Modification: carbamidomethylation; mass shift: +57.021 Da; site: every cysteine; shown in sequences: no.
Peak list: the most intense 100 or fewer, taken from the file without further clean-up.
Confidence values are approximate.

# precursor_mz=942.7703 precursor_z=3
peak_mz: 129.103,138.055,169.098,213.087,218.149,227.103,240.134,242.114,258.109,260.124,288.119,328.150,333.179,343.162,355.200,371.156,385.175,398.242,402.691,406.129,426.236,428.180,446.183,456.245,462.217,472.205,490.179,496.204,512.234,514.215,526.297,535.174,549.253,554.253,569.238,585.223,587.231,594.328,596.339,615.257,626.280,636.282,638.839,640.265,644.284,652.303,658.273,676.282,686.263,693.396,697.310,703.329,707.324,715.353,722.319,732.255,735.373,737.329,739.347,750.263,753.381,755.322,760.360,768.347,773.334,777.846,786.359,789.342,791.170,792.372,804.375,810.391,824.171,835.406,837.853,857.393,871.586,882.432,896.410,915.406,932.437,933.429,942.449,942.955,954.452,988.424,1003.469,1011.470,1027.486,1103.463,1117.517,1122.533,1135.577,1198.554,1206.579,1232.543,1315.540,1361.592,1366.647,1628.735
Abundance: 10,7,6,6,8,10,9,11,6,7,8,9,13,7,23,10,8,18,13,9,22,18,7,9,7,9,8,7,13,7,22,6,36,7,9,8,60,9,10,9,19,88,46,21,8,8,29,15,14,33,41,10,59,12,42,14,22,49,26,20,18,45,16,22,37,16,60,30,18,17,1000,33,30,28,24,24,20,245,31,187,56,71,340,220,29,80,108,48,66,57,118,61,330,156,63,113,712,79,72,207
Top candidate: SATEGPETPEKAPAVEDNAQPASSEDAK, 90%
Modified residues: none; Formula: C116H184N32O50; Precursor error: +1.8 ppm; Intensity explained: 48%; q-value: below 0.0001; Protein match: Tyrosine specific protein phosphatases domain-containing protein (BN1205_107210, B9QM93); Protein's organism: Toxoplasma gondii; Stretches of unproven order: S1-T3, E4-G5, P6-T8, P9-A12, P13-A14, A27-K28
Peak annotations: y2+ = 218.149 | y3+ = 333.179 | y4+ = 462.217 | y5+ = 549.253 | y6+ = 636.282 | y7+ = 707.324 | y8+ = 804.375 | y8++ = 402.691 | y9+ = 932.437 | y10+ = 1003.469 | y11+ = 1117.517 | y12+ = 1232.543 | y13+ = 1361.592 | y16+ = 1628.735 | y20++ = 1027.486 | b3+ = 260.124 | b5+ = 446.183 | b8+ = 773.334 | b12+ = 1198.554 | b14+ = 1366.647 | y1-H2O+ = 129.103 | y8-H2O+ = 786.359 | y9-NH3+ = 915.406 | y14-NH3++ = 722.319 | b3-H2O+ = 242.114 | b4-H2O+ = 371.156 | b5-H2O+ = 428.180 | b8-H2O+ = 755.322 | internal-AP = 169.098 | internal-PE = 227.103 | internal-APA = 240.134 | internal-TEG = 288.119 | internal-PET = 328.150 | internal-PASS = 343.162 | internal-PEK = 355.200 | internal-TEGP = 385.175 | internal-PEKA = 426.236 | internal-TPEK = 456.245 | internal-PASSE = 472.205 | internal-PAVED = 512.234 | internal-PASSED = 587.231 | internal-PEKAPA = 594.328 | internal-PAVEDN = 626.280

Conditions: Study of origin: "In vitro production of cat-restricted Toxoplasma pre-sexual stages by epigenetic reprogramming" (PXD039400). Organisms in this study: Homo sapiens and Toxoplasma gondii RH. Sample details: strain: RH AP2XII-1 mAID / AP2XI-2 mAID; material: infected human foreskin fibroblast cells; genotype: AP2XII-1 and AP2XI-2 conditional double knockdown (auxin-inducible degron); treatment: indole-3-acetic acid (AP2 depletion); time: 48 h; medium: DMEM with 10% fetal bovine serum. The proteins had been digested by trypsin. Spectra from Q Exactive HF.